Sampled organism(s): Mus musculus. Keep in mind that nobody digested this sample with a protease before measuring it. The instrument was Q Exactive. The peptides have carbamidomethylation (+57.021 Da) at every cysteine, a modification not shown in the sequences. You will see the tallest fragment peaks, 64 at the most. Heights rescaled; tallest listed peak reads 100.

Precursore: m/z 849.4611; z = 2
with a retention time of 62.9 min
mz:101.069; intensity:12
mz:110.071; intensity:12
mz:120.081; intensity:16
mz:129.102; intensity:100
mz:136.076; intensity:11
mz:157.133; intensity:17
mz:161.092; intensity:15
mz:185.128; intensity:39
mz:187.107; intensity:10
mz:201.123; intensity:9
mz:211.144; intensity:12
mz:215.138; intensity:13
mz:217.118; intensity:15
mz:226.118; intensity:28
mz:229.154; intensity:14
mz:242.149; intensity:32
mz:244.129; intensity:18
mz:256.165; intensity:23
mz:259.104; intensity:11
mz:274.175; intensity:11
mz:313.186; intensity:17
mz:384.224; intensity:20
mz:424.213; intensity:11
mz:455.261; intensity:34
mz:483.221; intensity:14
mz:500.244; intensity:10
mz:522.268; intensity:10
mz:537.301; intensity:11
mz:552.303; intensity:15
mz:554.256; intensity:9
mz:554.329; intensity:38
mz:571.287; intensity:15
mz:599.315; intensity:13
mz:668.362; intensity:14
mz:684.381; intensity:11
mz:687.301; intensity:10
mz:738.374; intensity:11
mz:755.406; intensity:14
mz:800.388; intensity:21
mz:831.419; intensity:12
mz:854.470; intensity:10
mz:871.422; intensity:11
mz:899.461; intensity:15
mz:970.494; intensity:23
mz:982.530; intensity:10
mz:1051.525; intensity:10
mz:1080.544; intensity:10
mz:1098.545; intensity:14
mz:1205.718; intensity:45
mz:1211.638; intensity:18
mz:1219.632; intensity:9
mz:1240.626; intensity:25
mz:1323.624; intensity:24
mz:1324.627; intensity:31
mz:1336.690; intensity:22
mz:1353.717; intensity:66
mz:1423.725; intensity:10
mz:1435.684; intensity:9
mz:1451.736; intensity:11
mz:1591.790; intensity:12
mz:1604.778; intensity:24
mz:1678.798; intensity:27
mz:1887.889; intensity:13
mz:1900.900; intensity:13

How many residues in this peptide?
It has 18 residues.

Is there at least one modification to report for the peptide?
Nope.

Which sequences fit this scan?
AALQAVNSVQSGNLALAA
Match confidence: 99%

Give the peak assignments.
161.092: y2, 274.175: y3, 256.165: b3, 384.224: b4, 455.261: b5, 554.329: b6, 755.406: b8, 854.470: b9, 982.530: b10, 1240.626: b13, 1353.717: b14, 537.301: b6-NH3, 738.374: b8-NH3, 1336.690: b14-NH3, 259.104: SGN internal, 313.186: ALQ internal

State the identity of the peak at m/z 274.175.
The ion observed at m/z 274.175 is y3. It represents the last 3 residues (LAA), charge 1+.

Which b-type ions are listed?
b3, b4, b5, b6, b8, b9, b10, b13 and b14.

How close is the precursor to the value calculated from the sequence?
A theoretical m/z of 849.4627 puts the error at -1.9 ppm.

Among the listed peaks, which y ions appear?
y2 and y3.